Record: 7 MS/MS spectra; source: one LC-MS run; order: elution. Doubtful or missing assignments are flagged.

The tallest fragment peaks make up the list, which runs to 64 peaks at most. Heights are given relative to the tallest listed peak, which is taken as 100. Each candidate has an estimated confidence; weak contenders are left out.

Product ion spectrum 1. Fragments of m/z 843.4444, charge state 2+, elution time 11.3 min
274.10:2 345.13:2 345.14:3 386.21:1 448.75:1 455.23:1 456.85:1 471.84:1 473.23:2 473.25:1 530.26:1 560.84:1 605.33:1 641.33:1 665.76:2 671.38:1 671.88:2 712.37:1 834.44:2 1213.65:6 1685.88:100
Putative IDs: {"SADAKPAAEKAVQSAGGK": "90%"}
Precursor error: -0.1 ppm | Bonds covered: 5 of 17 | From protein: TonB-dependent receptor (CCNA_03248, A0A0H3CB68) | Protein's organism: Caulobacter vibrioides | Order not fixed by the main ion series: S1-D3, P6-A7, E9-K18
Assignments: y13 (1213.65), y14++ (671.38), b3 (274.10), b4 (345.14), b5 (473.23), b7 (641.33), b8 (712.37), y6-NH3 (530.26), b5-H2O (455.23), precursor-H2O++ (834.44), precursor (1685.88)

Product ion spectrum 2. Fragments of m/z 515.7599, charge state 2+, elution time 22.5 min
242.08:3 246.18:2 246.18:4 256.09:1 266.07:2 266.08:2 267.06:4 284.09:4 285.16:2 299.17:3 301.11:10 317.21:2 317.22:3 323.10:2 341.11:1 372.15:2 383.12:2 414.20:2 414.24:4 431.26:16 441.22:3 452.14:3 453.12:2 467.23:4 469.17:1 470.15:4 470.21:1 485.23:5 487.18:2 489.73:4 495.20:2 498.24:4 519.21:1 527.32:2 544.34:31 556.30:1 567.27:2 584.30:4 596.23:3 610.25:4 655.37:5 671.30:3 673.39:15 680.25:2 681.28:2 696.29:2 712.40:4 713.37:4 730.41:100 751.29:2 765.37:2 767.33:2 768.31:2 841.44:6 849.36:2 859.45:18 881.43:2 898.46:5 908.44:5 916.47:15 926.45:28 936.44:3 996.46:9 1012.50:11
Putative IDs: {"NGEGEINAVK": "99%"}
Precursor error: -3.7 ppm | Bonds covered: 8 of 9 | From protein: TonB-dependent receptor (CCNA_01859, A0A0H3C8C8) | Protein's organism: Caulobacter vibrioides | Order not fixed by the main ion series: V9-K10
Assignments: y2 (246.18), y3 (317.22), y4 (431.26), y5 (544.34), y6 (673.39), y7 (730.41), y8 (859.45), y9 (916.47), b3 (301.11), b5 (487.18), y4-NH3 (414.24), y5-NH3 (527.32), y6-H2O (655.37), y7-H2O (712.40), y7-NH3 (713.37), y8-H2O (841.44), y9-H2O (898.46), b3-NH3 (284.09), b4-NH3 (341.11), b5-H2O (469.17), b5-NH3 (470.15), b7-H2O (696.29), b8-H2O (767.33), b8-NH3 (768.31), internal-NAV (285.16), internal-INA (299.17), internal-GEIN (414.20)

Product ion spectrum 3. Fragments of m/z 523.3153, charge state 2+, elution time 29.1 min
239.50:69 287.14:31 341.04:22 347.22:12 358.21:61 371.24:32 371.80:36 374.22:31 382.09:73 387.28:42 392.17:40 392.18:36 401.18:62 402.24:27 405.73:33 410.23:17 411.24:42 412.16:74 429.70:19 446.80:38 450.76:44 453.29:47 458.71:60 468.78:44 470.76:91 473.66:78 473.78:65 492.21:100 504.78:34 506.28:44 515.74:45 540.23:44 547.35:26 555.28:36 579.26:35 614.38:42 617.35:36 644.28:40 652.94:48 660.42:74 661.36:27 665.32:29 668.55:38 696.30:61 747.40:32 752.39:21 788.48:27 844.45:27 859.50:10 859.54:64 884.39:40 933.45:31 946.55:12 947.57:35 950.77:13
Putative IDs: {"VSAGAISIVTK": "80%"}
Assignments: y3 (347.22), y5 (547.35), y6 (660.42), y8 (788.48), y9 (859.54), y10 (946.55), y10++ (473.78)

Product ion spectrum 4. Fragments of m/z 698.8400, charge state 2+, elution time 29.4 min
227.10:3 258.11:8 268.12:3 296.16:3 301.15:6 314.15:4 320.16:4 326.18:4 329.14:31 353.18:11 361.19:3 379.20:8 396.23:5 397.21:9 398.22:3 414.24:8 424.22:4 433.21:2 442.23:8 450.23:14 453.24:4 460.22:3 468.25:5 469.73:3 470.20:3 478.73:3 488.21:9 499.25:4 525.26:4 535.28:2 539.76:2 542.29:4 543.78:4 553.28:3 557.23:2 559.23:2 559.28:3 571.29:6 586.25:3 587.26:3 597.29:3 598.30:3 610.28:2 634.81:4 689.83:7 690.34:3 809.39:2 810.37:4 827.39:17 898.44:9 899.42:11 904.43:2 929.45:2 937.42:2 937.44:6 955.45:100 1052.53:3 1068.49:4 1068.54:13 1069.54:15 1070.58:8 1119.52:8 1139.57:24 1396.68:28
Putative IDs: {"GAEALGAETFAYS(-18.01)K": "50%", "GAEALGAET(-18.01)FAYSK": "25%", "GAEALGAE(-18.01)TFAYSK": "10%"}
The doubt is over which residue is modified.
From protein: PHB granule-associated protein, phasin2 (CCNA_02242, A0A0H3CBK2) | Protein's organism: Caulobacter vibrioides
Assignments, assuming the first: y3 (379.20), y4 (450.23), y7 (827.39), y8 (898.44), y9 (955.45), y10 (1068.54), y11 (1139.57), y12++ (634.81), b3 (258.11), b4 (329.14), b5 (442.23), b6 (499.25), y3-H2O (361.19), y4-NH3 (433.21), y7-H2O (809.39), y7-NH3 (810.37), y9-H2O (937.44), b5-H2O (424.22), b10-H2O (929.45), a4 (301.15), a5 (414.24), precursor-H2O++ (689.83), y10 iso1 (1069.54)

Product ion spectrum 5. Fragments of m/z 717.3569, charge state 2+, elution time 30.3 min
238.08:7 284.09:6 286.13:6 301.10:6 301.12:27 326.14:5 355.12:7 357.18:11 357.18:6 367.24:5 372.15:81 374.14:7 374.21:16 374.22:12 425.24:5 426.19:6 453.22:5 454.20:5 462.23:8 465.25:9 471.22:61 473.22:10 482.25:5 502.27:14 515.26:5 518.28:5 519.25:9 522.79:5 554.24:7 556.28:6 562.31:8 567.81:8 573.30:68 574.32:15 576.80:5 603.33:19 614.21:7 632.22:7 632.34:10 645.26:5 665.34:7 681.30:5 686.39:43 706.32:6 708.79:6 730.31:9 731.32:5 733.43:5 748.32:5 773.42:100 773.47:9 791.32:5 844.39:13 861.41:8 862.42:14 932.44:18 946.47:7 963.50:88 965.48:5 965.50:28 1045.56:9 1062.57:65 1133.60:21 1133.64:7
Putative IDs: {"DNAAVW(+3.99)SIAQAQR": "90%"}
Precursor error: -4.6 ppm | Bonds covered: 8 of 12 | From protein: Flagellin (fljJ, A0A0H3C8A4) | Protein's organism: Caulobacter vibrioides | Order not fixed by the main ion series: D1-A3, A11-R13
Assignments: y3 (374.21), y4 (502.27), y5 (573.30), y6 (686.39), y7 (773.42), y8 (963.50), y8++ (482.25), y9 (1062.57), y10 (1133.60), b3 (301.12), b4 (372.15), b5 (471.22), b7 (748.32), b8 (861.41), b9 (932.44), y3-NH3 (357.18), y5-NH3 (556.28), y8-NH3 (946.47), y9-NH3 (1045.56), y9-H2O++ (522.79), b3-NH3 (284.09), b4-NH3 (355.12), b5-H2O (453.22), b5-NH3 (454.20), b7-H2O (730.31), b8-NH3 (844.39)

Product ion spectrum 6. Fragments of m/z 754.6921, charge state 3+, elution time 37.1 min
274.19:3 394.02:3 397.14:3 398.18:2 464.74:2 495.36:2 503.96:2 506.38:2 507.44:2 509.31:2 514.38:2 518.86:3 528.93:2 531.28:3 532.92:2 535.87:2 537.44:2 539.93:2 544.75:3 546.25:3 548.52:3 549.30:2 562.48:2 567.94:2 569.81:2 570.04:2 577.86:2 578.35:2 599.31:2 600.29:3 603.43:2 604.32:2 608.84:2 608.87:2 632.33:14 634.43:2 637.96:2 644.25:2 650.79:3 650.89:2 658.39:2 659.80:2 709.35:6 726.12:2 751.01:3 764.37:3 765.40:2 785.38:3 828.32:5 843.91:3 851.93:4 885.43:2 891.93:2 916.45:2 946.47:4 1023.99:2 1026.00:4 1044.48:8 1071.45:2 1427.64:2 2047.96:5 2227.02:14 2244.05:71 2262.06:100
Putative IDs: {"QSDTQDGIKDLDQWTQEVR": "90%"}
Precursor error: -0.7 ppm | Bonds covered: 8 of 18 | From protein: TonB-dependent receptor (CCNA_02048, A0A0H3C9P0) | Protein's organism: Caulobacter vibrioides | Order not fixed by the main ion series: Q1-S2, D3-Q5, D6-I8, K9-D10, L11-D12, Q13-W14, T15-E17
Assignments: y2 (274.19), y5 (632.33), y7 (946.47), y11++ (709.35), y14++ (851.93), y17++ (1023.99), b10++ (544.75), b18++ (1044.48), y7-H2O++ (464.74), b8-NH3 (828.32), b10-NH3 (1071.45), b13-NH3 (1427.64), precursor (2262.06)

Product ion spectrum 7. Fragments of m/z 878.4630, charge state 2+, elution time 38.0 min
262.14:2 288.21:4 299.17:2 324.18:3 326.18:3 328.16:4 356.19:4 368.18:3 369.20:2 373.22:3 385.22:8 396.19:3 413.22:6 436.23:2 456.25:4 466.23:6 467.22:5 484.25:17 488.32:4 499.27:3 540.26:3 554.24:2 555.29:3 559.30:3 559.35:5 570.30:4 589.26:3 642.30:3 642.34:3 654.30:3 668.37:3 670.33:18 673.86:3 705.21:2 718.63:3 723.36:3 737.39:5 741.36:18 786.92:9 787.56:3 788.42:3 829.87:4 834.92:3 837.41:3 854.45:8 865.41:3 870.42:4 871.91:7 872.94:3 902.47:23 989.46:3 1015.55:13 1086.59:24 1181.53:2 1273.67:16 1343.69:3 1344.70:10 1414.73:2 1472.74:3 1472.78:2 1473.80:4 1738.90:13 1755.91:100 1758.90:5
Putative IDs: {"GQVGAAWALNDNATVLR": "99%"}
Precursor error: +2.9 ppm | Bonds covered: 9 of 16 | From protein: Vitamin B12 receptor (CCNA_01826, A0A0H3C7I0) | Protein's organism: Caulobacter vibrioides | Order not fixed by the main ion series: G1-G4, D11-N12, T14-R17
Assignments: y4 (488.32), y5 (559.35), y7 (788.42), y8 (902.47), y9 (1015.55), y10 (1086.59), y12 (1343.69), y13 (1414.73), b5 (413.22), b6 (484.25), b7 (670.33), b8 (741.36), b9 (854.45), y9-H2O++ (499.27), b5-NH3 (396.19), b6-H2O (466.23), b6-NH3 (467.22), b8-H2O (723.36), b9-NH3 (837.41), a5 (385.22), precursor (1755.91), internal-QVGA (356.19)

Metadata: The material is from Caulobacter vibrioides NA1000. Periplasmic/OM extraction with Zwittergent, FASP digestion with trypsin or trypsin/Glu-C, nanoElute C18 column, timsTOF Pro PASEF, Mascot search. Sample details: strain: NA1000; medium: PYE. The digest was prepared with trypsin. Measurements were performed with timsTOF Pro as the instrument.